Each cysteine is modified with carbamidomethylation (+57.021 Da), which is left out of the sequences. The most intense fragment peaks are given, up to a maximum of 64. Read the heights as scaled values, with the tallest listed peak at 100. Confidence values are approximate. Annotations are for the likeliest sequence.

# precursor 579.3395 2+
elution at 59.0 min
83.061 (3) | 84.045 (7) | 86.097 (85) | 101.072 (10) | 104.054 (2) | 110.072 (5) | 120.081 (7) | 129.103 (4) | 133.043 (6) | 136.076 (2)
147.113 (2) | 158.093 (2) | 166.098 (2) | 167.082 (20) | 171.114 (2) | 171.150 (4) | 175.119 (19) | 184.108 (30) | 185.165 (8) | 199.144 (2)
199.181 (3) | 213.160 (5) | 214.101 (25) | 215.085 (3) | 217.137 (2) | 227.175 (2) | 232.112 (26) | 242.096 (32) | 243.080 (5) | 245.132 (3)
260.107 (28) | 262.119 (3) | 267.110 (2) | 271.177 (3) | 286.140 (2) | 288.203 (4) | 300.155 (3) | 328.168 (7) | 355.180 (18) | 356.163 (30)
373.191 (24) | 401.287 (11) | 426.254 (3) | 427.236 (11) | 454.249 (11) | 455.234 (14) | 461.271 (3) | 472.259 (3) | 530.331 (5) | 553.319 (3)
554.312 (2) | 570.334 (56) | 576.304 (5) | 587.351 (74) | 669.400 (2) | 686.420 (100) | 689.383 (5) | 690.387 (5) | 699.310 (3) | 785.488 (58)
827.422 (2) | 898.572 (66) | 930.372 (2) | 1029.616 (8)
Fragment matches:
175.12: y1 +R
288.20: y2 +L
401.29: y3 +L
530.33: y4 +E
587.35: y5 +G
686.42: y6 +V
785.49: y7 +V
898.57: y8 +L
1029.62: y9 +M
260.11: b2 +QM
373.19: b3 +L
472.26: b4 +V
158.09: y1-NH3
271.18: y2-NH3
669.40: y6-NH3
242.10: b2-H2O
243.08: b2-NH3
355.18: b3-H2O
356.16: b3-NH3
454.25: b4-H2O
455.23: b4-NH3
553.32: b5-H2O
101.07: a1
232.11: a2
570.33: prec-H2O(2+)
171.15: int(VV-CO)
185.17: int(LV-CO)
199.14: int(VV)
199.18: int(LL-CO)
213.16: int(LV)
217.14: int(ML-CO)
227.18: int(LL)
245.13: int(ML)
286.14: int(VGE)
300.16: int(GEL)
84.05: immonium E-H2O
86.10: immonium L/I
104.05: immonium M
Possible peptides: {"QMLVVGELLR": "almost certain"}
Chemical formula: C51H92N14O14S
Calculated mass: 1156.6638 Da
Precursor error: +0.5 ppm
Bond coverage: 9 of 9
Observed mass: 1156.664 Da

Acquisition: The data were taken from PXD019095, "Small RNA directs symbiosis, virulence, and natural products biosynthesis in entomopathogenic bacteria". Biological source: Photorhabdus laumondii. Digestion was done with trypsin. The peptides were measured on Q Exactive.